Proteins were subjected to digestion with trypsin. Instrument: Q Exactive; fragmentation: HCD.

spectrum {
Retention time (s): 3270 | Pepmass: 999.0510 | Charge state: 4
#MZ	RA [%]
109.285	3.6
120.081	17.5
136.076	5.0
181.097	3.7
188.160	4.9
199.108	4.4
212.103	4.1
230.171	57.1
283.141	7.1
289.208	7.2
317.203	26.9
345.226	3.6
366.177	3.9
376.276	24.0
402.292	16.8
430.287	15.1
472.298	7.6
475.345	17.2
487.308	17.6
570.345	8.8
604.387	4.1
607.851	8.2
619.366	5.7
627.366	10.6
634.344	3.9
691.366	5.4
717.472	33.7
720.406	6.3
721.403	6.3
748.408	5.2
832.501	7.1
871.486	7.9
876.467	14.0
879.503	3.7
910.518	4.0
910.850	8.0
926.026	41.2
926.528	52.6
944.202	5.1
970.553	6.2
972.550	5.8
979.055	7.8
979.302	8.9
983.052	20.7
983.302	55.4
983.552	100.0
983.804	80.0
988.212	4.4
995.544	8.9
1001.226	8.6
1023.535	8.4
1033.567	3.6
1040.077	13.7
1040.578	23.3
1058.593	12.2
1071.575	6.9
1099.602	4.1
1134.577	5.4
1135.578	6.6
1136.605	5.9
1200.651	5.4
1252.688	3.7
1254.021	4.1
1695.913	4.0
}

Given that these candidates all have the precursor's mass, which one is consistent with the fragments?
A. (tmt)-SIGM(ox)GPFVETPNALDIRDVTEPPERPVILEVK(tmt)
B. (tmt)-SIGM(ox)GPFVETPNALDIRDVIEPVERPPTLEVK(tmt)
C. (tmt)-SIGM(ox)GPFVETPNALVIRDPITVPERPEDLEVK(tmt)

(C)
Compare the matched b and y ions: 11 for A, 11 for B and 15 for C.

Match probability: 0.99
Explained peaks:
y(1): 376.276
y(2): 475.345
y(3): 604.387
y(4): 717.472
y(5): 832.501
y(7): 1058.593
y(8)^2: 607.851
y(14)^2: 926.026
y(22)^3: 910.518
y(23)^3: 944.202
b(1): 317.203
b(2): 430.287
b(3): 487.308
b(4): 634.344
b(5): 691.366
y(7)-H2O: 1040.578
b(4)-CH4SO: 570.345
b(5)-CH4SO: 627.366
b(7)-CH4SO: 871.486
b(8)-CH4SO: 970.553
b(9)-CH4SO: 1099.602
b(10)-CH4SO: 1200.651
a(1): 289.208
a(2): 402.292
precursor-CH4SO^4: 983.052
int(TP-H2O): 181.097
int(TP): 199.108
int(PN): 212.103
int(PNA): 283.141
immonium F: 120.081
intact tag: 230.171
y(22)^3+i: 910.850
y(14)^2+i: 926.528
precursor-CH4SO^4+i: 983.302
precursor-CH4SO^4+2i: 983.552
precursor-CH4SO^4+3i: 983.804